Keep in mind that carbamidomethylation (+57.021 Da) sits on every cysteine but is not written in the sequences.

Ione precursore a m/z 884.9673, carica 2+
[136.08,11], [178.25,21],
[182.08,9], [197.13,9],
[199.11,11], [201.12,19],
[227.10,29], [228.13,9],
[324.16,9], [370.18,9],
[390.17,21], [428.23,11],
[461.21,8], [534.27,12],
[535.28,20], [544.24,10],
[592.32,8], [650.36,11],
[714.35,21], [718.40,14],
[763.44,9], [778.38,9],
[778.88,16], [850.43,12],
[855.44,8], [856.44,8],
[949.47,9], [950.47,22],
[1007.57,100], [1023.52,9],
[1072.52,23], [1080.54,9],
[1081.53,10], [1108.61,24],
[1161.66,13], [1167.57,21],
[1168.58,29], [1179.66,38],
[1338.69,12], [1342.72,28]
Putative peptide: SLPEYATPFIQFVTR
Confidence in the match: 99%
Other possibilities: none in contention
Bonds covered: 7 of 14
From protein: Nuclear Pore complex Protein (npp-3, Q21436)
Position in protein: 715-729
Measured neutral mass: 1767.920 Da
Peak assignments: 136.08 (imm(Y)), 201.12 (b(2)), 390.17 (int PEY), 461.21 (int PEYA), 650.36 (y(5)), 763.44 (y(6)), 1007.57 (y(8)), 1108.61 (y(9)), 1161.66 (y(10)-H2O), 1179.66 (y(10)), 1342.72 (y(11))

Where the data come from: The sample derives from Caenorhabditis elegans. The sample: material: whole body; genotype: wild type; treatment: Pseudomonas lurida MYb11; time: 12 h post L4 (young adult); medium: peptone-free medium plates. Peptides were generated by digestion with trypsin. Which instrument and fragmentation? Orbitrap Fusion Lumos and HCD.